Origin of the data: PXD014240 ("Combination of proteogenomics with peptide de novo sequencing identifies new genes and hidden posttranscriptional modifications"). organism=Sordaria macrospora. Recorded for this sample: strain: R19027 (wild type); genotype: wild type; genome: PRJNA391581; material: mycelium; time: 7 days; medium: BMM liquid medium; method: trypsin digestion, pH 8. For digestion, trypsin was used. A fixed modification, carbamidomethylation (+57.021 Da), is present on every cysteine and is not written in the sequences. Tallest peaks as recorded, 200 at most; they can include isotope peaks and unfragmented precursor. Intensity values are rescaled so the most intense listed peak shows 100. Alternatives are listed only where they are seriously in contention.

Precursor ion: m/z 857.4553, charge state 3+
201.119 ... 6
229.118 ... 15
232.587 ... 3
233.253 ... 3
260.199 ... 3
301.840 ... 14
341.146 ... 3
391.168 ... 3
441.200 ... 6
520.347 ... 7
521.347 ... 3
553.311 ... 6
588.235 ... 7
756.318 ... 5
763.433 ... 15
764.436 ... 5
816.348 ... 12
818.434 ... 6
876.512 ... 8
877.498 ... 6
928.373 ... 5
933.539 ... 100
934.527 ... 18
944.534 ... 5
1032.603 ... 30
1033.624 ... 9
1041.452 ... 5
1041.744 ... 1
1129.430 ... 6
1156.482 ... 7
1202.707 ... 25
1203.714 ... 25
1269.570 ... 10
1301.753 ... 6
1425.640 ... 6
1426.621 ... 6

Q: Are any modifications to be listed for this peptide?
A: Yes: oxidation on M7 and deamidation on N11.

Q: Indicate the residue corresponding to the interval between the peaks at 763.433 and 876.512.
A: Difference 113.079, in line with leucine or isoleucine (L/I) (residue mass 113.084).

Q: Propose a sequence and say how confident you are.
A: VEPIDDM[+15.9949]PAGN[+0.9840]IVGLVGIDQFLLK
Probability: 95%

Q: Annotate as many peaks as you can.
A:
* 933.54 = y8
* 1032.60 = y9
* 1202.71 = y11
* 1203.71 = y11 isotope
* 229.12 = b2
* 763.43 = y6
* 816.35 = b7
* 1269.57 = b12
* 876.51 = y7
* 588.24 = internal-PIDDM[+15.9949]
* 520.35 = y4
* 1156.48 = b11
* 1425.64 = b14
* 441.20 = internal-PIDD
* 1041.45 = b10
* 764.44 = y6 isotope
* 341.15 = internal-PAGN[+0.9840]
* 260.20 = y2
* 521.35 = y4 isotope

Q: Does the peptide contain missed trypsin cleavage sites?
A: No.